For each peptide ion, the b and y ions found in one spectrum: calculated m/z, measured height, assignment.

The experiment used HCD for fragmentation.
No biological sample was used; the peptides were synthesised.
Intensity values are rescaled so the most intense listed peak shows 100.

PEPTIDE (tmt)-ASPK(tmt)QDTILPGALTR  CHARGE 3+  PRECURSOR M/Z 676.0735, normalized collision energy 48
175.1190, Intensität 100 y1
276.1666, Intensität 19 y2
301.2073, Intensität 82 b1
307.6847, Intensität 3 y6 2+
388.2393, Intensität 62 b2
389.2507, Intensität 22 y3
421.7787, Intensität 10 b4 2+
460.2878, Intensität 8 y4
485.8079, Intensität 8 b5 2+
517.3093, Intensität 13 y5
543.3214, Intensität 94 b6 2+
593.8452, Intensität 34 b7 2+
614.3621, Intensität 51 y6
650.3873, Intensität 13 b8 2+
706.9293, Intensität 4 b9 2+
727.4461, Intensität 15 y7
771.4643, Intensität 2 y12 2+
840.5302, Intensität 6 y8
842.5500, Intensität 3 b4
941.5778, Intensität 23 y9
1056.6047, Intensität 5 y10
1085.6355, Intensität 3 b6
1184.6633, Intensität 3 y11
1186.6832, Intensität 3 b7

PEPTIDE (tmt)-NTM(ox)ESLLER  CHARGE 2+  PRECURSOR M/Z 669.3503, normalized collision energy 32
175.1190, Intensität 100 y1
304.1616, Intensität 8 y2
344.2131, Intensität 30 b1
445.2608, Intensität 16 b2
530.3297, Intensität 7 y4
592.2962, Intensität 5 b3
617.3617, Intensität 55 y5
721.3388, Intensität 15 b4
746.4043, Intensität 13 y6
808.3708, Intensität 19 b5
893.4397, Intensität 9 y7
921.4549, Intensität 29 b6
994.4874, Intensität 6 y8
1034.5389, Intensität 14 b7
1163.5815, Intensität 18 b8

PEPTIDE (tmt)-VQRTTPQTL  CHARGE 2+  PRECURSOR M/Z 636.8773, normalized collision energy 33
132.1019, Intensität 6 y1
233.1496, Intensität 42 y2
329.2386, Intensität 29 b1
357.7266, Intensität 7 b4 2+
361.2082, Intensität 3 y3
408.2505, Intensität 29 b5 2+
456.7769, Intensität 4 b6 2+
457.2972, Intensität 9 b2
458.2609, Intensität 53 y4
520.8062, Intensität 98 b7 2+
559.3086, Intensität 14 y5
571.3300, Intensität 100 b8 2+
613.3983, Intensität 7 b3
714.4460, Intensität 8 b4
815.4937, Intensität 27 b5
944.5160, Intensität 19 y8
1040.6050, Intensität 10 b7

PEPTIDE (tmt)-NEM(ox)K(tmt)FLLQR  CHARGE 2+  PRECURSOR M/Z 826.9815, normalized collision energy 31
175.1190, Intensität 100 y1
303.1775, Intensität 16 y2
344.2131, Intensität 27 b1
416.2616, Intensität 18 y3
473.2557, Intensität 39 b2
517.3396, Intensität 9 y6 2+
529.3456, Intensität 12 y4
590.8573, Intensität 19 y7 2+
619.3544, Intensität 7 b6 2+
620.2911, Intensität 3 b3
655.3786, Intensität 8 y8 2+
675.8964, Intensität 15 b7 2+
676.4141, Intensität 24 y5
739.9257, Intensität 27 b8 2+
977.5490, Intensität 4 b4
1033.6720, Intensität 13 y6
1124.6174, Intensität 6 b5
1180.7074, Intensität 8 y7
1237.7015, Intensität 9 b6
1309.7500, Intensität 6 y8
1350.7855, Intensität 7 b7
1478.8441, Intensität 29 b8

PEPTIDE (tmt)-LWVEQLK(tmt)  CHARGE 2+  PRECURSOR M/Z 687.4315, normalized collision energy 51
343.2543, Intensität 100 b1
376.2757, Intensität 25 y1
489.3598, Intensität 12 y2
529.3336, Intensität 42 b2
617.4184, Intensität 3 y3
628.4020, Intensität 12 b3
746.4610, Intensität 4 y4
757.4446, Intensität 9 b4
845.5294, Intensität 1 y5
885.5032, Intensität 1 b5

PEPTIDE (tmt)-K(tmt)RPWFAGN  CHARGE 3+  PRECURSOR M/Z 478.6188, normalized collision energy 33
133.0608, Intensität 100 y1
190.0822, Intensität 45 y2
261.1194, Intensität 9 y3
294.2177, Intensität 7 b1 2+
372.2682, Intensität 23 b2 2+
408.1878, Intensität 4 y4
420.7946, Intensität 7 b3 2+
513.8343, Intensität 22 b4 2+
587.3685, Intensität 58 b5 2+
622.8870, Intensität 61 b6 2+
651.3978, Intensität 96 b7 2+
691.3198, Intensität 4 y6

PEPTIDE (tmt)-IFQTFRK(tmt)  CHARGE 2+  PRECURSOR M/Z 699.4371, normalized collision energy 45
343.2543, Intensität 100 b1
376.2757, Intensität 99 y1
390.7501, Intensität 2 y4 2+
490.3227, Intensität 59 b2
511.8029, Intensität 2 b6 2+
528.3136, Intensität 2 y6 2+
532.3768, Intensität 8 y2
618.3813, Intensität 59 b3
679.4453, Intensität 8 y3
719.4290, Intensität 33 b4
780.4929, Intensität 7 y4
866.4974, Intensität 19 b5
908.5515, Intensität 8 y5
1022.5984, Intensität 11 b6
1055.6199, Intensität 28 y6